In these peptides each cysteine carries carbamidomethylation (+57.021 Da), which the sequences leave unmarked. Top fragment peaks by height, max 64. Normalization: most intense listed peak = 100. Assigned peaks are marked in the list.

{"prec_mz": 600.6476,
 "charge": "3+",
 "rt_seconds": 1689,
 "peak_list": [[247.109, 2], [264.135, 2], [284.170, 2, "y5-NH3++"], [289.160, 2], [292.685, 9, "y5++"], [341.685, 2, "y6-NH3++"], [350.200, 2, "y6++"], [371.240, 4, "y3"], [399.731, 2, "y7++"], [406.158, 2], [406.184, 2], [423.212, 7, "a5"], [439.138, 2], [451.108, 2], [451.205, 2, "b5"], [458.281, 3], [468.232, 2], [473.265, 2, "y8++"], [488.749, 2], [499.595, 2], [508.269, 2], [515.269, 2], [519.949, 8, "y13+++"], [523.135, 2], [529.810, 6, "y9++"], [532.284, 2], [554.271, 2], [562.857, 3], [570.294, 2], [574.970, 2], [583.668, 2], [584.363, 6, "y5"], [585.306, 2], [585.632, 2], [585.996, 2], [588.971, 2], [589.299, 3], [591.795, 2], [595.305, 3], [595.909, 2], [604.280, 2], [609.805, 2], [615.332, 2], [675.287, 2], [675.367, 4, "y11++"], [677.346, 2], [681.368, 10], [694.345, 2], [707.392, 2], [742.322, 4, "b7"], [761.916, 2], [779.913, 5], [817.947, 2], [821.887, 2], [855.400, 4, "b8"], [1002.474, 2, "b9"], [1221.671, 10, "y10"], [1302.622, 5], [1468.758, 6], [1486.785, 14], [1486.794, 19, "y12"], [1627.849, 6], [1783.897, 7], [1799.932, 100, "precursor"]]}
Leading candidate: GNAAHQYLFVN(+0.98)GRPVR (prob. 0.99)
Mods: deamidation on N11
Monoisotopic mass: 1798.9227 Da
Cleavages seen: 10 of 15
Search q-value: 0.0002
Protein match: DNA mismatch repair protein MutL (mutL, B8H173)
Species: Caulobacter vibrioides
Observed mass: 1798.921 Da
Order taken from the database: G1-A3, G12-R13, P14-R16

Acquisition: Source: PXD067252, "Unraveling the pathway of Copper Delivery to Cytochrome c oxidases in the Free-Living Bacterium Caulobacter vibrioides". The sample analysed here came from Caulobacter vibrioides NA1000. The study examines how Caulobacter vibrioides delivers copper to its aa3-type and cbb3-type cytochrome c oxidases, including the roles of the FixI ATPase, the PccA chaperone, CtaG and the outer membrane receptor TccA. Label-free proteomics compared whole-cell proteomes of wild type and Cu-trafficking or oxidase mutants, and of cells grown aerobically or microaerobically in PYE medium. Sample details: strain: NA1000; material: whole cells. Protease used: trypsin. MS instrument: timsTOF Pro.